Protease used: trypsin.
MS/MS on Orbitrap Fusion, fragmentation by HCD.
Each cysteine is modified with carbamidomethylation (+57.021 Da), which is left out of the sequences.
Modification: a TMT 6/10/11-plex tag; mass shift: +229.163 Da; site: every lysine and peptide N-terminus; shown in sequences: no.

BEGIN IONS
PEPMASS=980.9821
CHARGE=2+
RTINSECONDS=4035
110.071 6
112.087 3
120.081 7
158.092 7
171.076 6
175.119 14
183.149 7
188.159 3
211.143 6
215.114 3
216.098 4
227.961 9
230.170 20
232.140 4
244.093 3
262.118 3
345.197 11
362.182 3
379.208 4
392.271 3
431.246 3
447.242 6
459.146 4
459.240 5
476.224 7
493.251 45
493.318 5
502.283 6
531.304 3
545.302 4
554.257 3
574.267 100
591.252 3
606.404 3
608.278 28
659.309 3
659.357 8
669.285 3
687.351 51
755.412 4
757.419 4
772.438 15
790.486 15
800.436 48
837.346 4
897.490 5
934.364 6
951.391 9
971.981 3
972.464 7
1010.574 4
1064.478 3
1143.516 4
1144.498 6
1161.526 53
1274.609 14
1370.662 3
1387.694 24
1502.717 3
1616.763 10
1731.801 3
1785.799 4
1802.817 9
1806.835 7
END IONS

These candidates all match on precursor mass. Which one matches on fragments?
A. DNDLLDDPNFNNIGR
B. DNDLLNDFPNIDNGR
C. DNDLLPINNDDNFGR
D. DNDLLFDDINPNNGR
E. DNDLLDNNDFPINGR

It's C: DNDLLPINNDDNFGR. Per candidate, the matched b and y ions number 12 for A, 12 for B, 20 for C, 12 for D and 12 for E.

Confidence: high
Peak labels:
ion	m/z
immonium R-NH3	112.09
immonium F	120.08
y1-NH3	158.09
y1	175.12
internal LP-CO	183.15
internal LP	211.14
y2-NH3	215.11
cleaved tag	230.17
y2	232.14
internal NF	262.12
b1	345.20
y3-NH3	362.18
y3	379.21
a2	431.25
internal NNDD	459.15
b2	459.24
y4-NH3	476.22
y4	493.25
internal PINND	554.26
b3	574.27
y5-NH3	591.25
y5	608.28
a4	659.36
internal PINNDD	669.29
b4	687.35
a5	772.44
b5	800.44
y7	837.35
b6	897.49
y8-NH3	934.36
y8	951.39
p-H2O++	971.98
p-NH3++	972.46
b7	1010.57
y9	1064.48
y10-H2O	1143.52
y10-NH3	1144.50
y10	1161.53
y11	1274.61
y12-NH3	1370.66
y12	1387.69
y13	1502.72
y14	1616.76